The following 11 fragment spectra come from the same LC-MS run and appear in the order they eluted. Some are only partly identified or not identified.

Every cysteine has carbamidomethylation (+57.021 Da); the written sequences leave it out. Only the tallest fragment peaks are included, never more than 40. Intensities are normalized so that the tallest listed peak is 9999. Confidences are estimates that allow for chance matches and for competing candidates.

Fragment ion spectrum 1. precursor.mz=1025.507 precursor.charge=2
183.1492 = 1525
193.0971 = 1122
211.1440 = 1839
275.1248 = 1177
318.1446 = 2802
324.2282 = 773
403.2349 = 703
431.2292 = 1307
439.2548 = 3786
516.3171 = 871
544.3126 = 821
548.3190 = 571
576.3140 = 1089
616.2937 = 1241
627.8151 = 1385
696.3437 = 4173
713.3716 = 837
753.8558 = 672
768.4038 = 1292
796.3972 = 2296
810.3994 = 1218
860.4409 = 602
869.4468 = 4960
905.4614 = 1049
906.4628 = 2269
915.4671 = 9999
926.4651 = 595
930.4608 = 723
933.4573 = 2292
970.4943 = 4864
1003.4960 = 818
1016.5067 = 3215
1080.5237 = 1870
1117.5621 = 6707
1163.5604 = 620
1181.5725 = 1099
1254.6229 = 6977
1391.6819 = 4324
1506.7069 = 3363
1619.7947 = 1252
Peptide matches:
* GYPLLDHHFTPRPGAAETA (prob. 99%)
Chemical formula: C93H136N26O27
Peptide ends: one end was not made by the enzyme
Interpreted peaks: 183.1492 internal PL-CO, 193.0971 a2, 211.1440 internal PL, 275.1248 internal HH, 318.1446 b3, 324.2282 internal PLL, 403.2349 a4, 431.2292 b4, 439.2548 internal PLLD, 516.3171 a5, 544.3126 b5, 576.3140 internal PLLDH, 616.2937 y7, 627.8151 y12++, 696.3437 y13++, 713.3716 internal PLLDHH, 753.8558 y14++, 768.4038 a7, 796.3972 b7, 810.3994 y15++, 869.4468 y9, 905.4614 a8, 906.4628 y17-H2O++, 915.4671 y17++, 930.4608 b17++, 933.4573 b8, 970.4943 y10, 1016.5067 p-H2O++, 1080.5237 b9, 1117.5621 y11, 1163.5604 b10-H2O, 1181.5725 b10, 1254.6229 y12, 1391.6819 y13, 1506.7069 y14, 1619.7947 y15

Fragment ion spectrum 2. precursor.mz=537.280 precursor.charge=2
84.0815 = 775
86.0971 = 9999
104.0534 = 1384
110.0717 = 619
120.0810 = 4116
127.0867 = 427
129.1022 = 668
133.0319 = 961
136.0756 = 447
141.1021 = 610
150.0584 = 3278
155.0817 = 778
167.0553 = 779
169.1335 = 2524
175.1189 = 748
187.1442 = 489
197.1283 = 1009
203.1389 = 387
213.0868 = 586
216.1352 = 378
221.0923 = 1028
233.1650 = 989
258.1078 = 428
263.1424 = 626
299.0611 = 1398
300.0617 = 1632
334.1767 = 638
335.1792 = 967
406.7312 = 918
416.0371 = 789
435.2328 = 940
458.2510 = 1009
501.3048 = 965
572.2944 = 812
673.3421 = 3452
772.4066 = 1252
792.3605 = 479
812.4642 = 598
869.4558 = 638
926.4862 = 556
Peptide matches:
* FGPVTNPWR (prob. 99%)
Chemical formula: C51H72N14O12
Peptide ends: one end was not made by the enzyme
Interpreted peaks: 120.0810 imm. F, 175.1189 y1, 435.2328 y7++, 458.2510 y3, 572.2944 y4, 673.3421 y5, 772.4066 y6, 869.4558 y7, 926.4862 y8

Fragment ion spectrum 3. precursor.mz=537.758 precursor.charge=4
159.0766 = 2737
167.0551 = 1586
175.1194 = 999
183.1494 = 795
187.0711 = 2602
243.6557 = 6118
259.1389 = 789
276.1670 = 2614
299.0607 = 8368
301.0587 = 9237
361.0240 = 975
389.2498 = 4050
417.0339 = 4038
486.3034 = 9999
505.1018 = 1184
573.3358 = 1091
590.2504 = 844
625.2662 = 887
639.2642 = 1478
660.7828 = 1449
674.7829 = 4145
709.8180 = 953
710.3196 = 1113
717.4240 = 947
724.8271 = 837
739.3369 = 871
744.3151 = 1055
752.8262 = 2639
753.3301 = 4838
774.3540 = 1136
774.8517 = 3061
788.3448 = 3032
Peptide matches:
* DADAAAGHFAQIAAVGASPITR + a calcium ion in place of two protons (+37.947 Da) (site open) (prob. 40%)
Interpreted peaks: 159.0766 a2, 175.1194 y1, 187.0711 b2, 243.6557 y4++, 259.1389 y2-NH3, 276.1670 y2, 389.2498 y3, 486.3034 y4, 573.3358 y5, 639.2642 b13++, 674.7829 b14++, 744.3151 b16-NH3++, 752.8262 b16++, 788.3448 b17++

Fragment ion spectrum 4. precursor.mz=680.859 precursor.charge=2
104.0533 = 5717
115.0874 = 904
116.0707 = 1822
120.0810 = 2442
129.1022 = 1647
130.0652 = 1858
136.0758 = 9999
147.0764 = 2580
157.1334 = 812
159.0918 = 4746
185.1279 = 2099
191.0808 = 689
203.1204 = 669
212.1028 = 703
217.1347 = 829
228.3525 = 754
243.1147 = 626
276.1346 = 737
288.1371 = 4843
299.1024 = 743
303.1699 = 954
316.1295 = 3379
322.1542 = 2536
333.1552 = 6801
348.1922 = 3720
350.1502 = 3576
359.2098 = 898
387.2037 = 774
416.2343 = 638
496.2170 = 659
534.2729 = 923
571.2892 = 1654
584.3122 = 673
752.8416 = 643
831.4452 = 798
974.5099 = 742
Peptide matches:
* VGMVFQKPNPFP (prob. 70%)
Interpreted peaks: 104.0533 imm. M, 116.0707 y1, 120.0810 imm. F, 129.1022 a2, 288.1371 b3, 359.2098 a4, 387.2037 b4, 534.2729 b5, 571.2892 y5, 974.5099 y8

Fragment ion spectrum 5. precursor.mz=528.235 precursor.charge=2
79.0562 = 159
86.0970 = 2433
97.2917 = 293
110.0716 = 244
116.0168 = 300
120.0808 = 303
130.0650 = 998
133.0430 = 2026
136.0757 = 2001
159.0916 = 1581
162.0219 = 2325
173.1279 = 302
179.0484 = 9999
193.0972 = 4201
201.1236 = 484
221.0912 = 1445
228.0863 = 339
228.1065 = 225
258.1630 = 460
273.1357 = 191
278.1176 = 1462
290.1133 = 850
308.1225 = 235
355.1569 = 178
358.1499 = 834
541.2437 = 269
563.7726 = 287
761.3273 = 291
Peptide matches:
* GYSLGNWVC (prob. 98%)
Chemical formula: C47H66N12O14S
Peptide ends: one end was not made by the enzyme
Interpreted peaks: 86.0970 imm. L/I, 133.0430 imm. C(cam), 136.0757 imm. Y, 159.0916 imm. W, 173.1279 internal SL-CO, 179.0484 y1, 193.0972 a2, 201.1236 internal SL, 221.0912 b2, 278.1176 y2, 290.1133 b3-H2O, 308.1225 b3, 358.1499 internal GNW, 761.3273 b7-NH3

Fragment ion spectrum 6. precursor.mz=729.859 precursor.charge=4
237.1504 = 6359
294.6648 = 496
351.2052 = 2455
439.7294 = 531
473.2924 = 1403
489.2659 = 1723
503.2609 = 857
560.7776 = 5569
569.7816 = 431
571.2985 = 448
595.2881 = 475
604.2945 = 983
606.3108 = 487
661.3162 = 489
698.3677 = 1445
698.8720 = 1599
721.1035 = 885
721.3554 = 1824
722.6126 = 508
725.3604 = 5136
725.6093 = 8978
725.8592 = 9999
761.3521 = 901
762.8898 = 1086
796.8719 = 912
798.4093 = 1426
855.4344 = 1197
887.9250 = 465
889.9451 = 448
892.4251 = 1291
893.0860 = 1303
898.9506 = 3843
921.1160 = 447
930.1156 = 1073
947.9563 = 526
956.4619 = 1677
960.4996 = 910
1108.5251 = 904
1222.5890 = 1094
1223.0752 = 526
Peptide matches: no reliable match

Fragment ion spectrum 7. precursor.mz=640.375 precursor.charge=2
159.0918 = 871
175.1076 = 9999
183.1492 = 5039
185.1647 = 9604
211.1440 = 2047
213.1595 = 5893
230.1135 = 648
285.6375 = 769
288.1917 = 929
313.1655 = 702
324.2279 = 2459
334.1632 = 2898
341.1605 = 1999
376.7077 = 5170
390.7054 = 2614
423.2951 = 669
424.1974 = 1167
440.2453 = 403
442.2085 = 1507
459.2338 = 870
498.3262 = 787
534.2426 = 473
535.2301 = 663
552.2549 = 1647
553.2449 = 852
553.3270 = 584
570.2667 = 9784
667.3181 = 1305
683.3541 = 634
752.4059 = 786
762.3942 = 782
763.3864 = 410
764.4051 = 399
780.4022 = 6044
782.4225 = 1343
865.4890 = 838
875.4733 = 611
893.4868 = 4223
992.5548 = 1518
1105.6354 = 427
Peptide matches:
* LVPGWTQPIIVG (prob. 75%)
Interpreted peaks: 159.0918 imm. W, 175.1076 y2, 185.1647 a2, 213.1595 b2, 288.1917 y3, 324.2279 internal PII, 341.1605 internal PGW, 423.2951 internal PIIV, 442.2085 internal PGWT, 498.3262 y5, 570.2667 internal PGWTQ, 667.3181 internal PGWTQP, 764.4051 b7-H2O, 782.4225 b7, 992.5548 b9, 1105.6354 b10

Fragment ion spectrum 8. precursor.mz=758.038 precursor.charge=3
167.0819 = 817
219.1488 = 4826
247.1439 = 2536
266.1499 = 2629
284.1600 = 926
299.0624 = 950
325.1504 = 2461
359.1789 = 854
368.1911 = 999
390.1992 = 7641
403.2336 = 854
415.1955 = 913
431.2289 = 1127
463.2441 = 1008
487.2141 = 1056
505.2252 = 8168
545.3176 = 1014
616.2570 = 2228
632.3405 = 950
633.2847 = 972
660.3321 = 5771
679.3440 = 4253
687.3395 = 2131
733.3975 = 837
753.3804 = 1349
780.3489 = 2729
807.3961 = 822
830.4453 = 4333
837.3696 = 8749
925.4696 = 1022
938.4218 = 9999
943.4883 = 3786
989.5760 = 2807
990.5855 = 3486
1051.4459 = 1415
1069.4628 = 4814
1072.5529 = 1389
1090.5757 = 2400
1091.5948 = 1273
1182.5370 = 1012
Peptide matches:
* FVEQGVPSVFLMTGFQN[Deamidated]GGEK (prob. 99%)
Chemical formula: C103H154N24O32S
Interpreted peaks: 219.1488 a2, 247.1439 b2, 266.1499 internal VPS-H2O, 284.1600 internal VPS, 390.1992 y4, 431.2289 internal PSVF, 487.2141 b4-NH3, 505.2252 y5, 616.2570 y6-NH3, 632.3405 a6, 633.2847 y6, 660.3321 b6, 780.3489 y7, 837.3696 y8, 925.4696 b9-H2O, 938.4218 y9, 943.4883 b9, 1051.4459 y10-H2O, 1069.4628 y10, 1072.5529 b10-H2O, 1182.5370 y11

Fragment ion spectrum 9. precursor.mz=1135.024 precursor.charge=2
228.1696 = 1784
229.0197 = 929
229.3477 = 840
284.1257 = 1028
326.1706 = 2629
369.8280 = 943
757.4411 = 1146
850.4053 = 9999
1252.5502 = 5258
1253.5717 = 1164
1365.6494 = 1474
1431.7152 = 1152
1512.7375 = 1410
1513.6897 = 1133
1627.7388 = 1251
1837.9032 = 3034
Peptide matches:
* GASTDPLDFIECIPFSETRN (prob. 90%)
Chemical formula: C98H149N25O35S
Peptide ends: one end was not made by the enzyme
Interpreted peaks: 326.1706 internal DPL, 850.4053 y7, 1252.5502 y10, 1365.6494 y11, 1512.7375 y12, 1627.7388 y13, 1837.9032 y15

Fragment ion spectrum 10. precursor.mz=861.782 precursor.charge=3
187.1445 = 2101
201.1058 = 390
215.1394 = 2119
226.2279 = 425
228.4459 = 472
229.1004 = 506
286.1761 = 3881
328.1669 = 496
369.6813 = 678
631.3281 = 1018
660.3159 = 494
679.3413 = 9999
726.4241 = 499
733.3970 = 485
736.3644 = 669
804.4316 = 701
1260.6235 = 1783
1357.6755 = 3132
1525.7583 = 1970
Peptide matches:
* TLALPMVANFPAPPTEEASTAIWR (prob. 90%)
Chemical formula: C118H183N29O34S
Peptide ends: one end was not made by the enzyme
Interpreted peaks: 187.1445 a2, 201.1058 internal PM-CO, 215.1394 b2, 229.1004 internal PM, 286.1761 b3, 328.1669 internal PMV, 660.3159 internal PMVANF, 679.3413 y12++, 726.4241 b7, 733.3970 y6, 804.4316 y7, 1260.6235 y11, 1357.6755 y12, 1525.7583 y14

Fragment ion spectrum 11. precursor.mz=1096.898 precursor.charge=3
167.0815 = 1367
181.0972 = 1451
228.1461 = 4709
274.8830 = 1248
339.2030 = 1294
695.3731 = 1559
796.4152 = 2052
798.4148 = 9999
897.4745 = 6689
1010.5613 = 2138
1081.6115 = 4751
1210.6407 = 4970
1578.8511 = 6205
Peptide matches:
* SDNVAEQGLPGLAEAGVTPTAVEAIVPSYLYR with an M+1 precursor (prob. 55%)
Interpreted peaks: 339.2030 internal PGLA, 798.4148 y6, 897.4745 y7, 1010.5613 y8, 1081.6115 y9, 1210.6407 y10, 1578.8511 y14

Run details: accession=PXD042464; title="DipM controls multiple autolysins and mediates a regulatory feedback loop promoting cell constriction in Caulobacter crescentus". The material is from Caulobacter vibrioides. Formaldehyde-crosslinked cells grown in M2G with xylose were lysed (French press, Triton X-100), anti-FLAG magnetic bead pull-down, on-bead trypsin digestion, C18 cleanup, LC-MS/MS on Q Exactive Plus. Sample conditions: strain: NA1000 derivative; material: cells; extract: anti-FLAG co-immunoprecipitation after formaldehyde crosslinking. The proteins were cleaved with trypsin. Note that the data were acquired on Q Exactive Plus with HCD fragmentation.